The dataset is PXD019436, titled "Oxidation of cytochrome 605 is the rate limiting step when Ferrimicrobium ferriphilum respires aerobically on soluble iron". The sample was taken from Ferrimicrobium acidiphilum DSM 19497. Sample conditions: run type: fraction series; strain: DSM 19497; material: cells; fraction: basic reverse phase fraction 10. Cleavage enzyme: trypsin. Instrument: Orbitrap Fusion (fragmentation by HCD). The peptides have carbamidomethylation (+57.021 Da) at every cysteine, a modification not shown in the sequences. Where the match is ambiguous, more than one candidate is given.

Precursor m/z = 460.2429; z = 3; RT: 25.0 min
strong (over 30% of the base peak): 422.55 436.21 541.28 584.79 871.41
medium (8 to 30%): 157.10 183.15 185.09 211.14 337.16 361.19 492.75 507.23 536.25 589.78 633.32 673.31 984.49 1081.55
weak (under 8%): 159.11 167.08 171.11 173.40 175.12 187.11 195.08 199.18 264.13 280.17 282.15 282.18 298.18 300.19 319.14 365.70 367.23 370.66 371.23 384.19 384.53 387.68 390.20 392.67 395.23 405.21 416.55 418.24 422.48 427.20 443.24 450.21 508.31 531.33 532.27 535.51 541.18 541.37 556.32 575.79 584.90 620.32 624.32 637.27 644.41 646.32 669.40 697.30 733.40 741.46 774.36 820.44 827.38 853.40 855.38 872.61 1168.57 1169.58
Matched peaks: {"y_1": 175.12, "y_3": 405.21, "y_4": 536.25, "y_5": 673.31, "y_5(2+)": 337.16, "y_6": 774.36, "y_6(2+)": 387.68, "y_7": 871.41, "y_7(2+)": 436.21, "y_8": 984.49, "y_8(2+)": 492.75, "y_9": 1081.55, "y_9(2+)": 541.28, "y_9(3+)": 361.19, "y_10": 1168.57, "y_10(2+)": 584.79, "y_10(3+)": 390.20, "y_11(2+)": 633.32, "y_11(3+)": 422.55, "b_2": 211.14, "b_3": 298.18, "b_4": 395.23, "b_5": 508.31, "y_7-18": 853.40, "y_7-18(2+)": 427.20, "y_9-18(2+)": 532.27, "y_10-18(2+)": 575.79, "y_11-18(2+)": 624.32, "b_3-18": 280.17, "a_2": 183.15, "a_4": 367.23, "PS-28 internal": 157.10, "PS-18 internal": 167.08, "PS internal": 185.09, "PSP-18 internal": 264.13, "PSP internal": 282.15, "y_10 iso1": 1169.58}
Call: IPSPLPTHMTER (very high)
Modifications: none
Formula: C60H99N17O18S
Precursor mass error: -0.4 ppm
Protein: Serine/threonine phosphatase stp (stp2, A0A0D8FTE3)
Residues: 266-277
Protein's organism: Ferrimicrobium acidiphilum
Stretches of unproven order: T10-E11
Another precursor seems to contribute: VSLIGAGM[Oxidation]R, charge 2, m/z 460.26; its peaks: b_2 187.11, b_3 300.19, y_4 450.21, y_5 507.23, y_6 620.32, y_7 733.40, y_8 820.44